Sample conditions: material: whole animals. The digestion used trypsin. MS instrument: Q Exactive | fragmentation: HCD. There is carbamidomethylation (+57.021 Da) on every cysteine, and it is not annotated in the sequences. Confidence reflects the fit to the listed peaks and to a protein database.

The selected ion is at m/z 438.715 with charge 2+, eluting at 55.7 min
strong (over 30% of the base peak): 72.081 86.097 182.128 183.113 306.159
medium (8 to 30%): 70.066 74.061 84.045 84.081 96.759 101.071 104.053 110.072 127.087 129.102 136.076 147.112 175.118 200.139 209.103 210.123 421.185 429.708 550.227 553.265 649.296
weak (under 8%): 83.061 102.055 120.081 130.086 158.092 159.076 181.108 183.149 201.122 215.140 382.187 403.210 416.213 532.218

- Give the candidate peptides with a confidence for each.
  QVVEDMR
Match confidence: very strong

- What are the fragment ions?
  imm V (72.08); imm E-H2O (84.05); a1 (101.07); imm E (102.06); imm M (104.05); y1-NH3 (158.09); y1 (175.12); a2 (200.14); b2-H2O (210.12); y2 (306.16); y3 (421.19); prec-H2O(2+) (429.71); y4-H2O (532.22); y4 (550.23); b5-H2O (553.27); y5 (649.30)

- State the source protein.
  P-type domain-containing protein (TRIADDRAFT_25103, B3RWC4, Trichoplax adhaerens), residues 1252 to 1258.

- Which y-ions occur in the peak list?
  y1, y2, y3, y4 and y5.